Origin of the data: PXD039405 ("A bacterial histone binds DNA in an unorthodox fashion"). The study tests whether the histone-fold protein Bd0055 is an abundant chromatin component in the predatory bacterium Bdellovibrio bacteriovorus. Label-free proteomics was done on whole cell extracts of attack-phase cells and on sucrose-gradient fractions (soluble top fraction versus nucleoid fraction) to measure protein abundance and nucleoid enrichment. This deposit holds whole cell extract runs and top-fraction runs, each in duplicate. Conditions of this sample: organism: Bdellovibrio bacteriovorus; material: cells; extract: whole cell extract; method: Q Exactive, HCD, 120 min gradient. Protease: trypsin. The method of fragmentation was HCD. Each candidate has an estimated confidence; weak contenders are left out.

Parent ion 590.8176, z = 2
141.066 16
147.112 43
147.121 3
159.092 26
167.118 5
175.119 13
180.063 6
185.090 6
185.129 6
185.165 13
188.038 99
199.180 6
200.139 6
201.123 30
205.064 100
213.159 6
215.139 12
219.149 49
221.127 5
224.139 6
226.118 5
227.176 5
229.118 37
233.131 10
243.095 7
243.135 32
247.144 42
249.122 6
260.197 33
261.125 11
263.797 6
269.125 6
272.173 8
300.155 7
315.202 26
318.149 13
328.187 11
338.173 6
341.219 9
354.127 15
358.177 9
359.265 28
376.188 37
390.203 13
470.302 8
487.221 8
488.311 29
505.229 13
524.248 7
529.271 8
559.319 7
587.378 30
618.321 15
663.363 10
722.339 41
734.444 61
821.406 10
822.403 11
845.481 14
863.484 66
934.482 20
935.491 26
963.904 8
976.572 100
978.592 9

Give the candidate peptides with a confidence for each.
GM(+15.99)IEFVEVLK 99%

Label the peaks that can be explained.
147.112 y1
260.197 y2
359.265 y3
488.311 y4
587.378 y5
734.444 y6
863.484 y7
976.572 y8
205.064 b2
318.149 b3
470.302 y4-H2O
845.481 y7-H2O
141.066 b2-CH4SO
328.187 VEV internal
358.177 EFV-H2O internal
376.188 EFV internal
390.203 IEF internal
505.229 EFVE internal

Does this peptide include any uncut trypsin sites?
None were missed.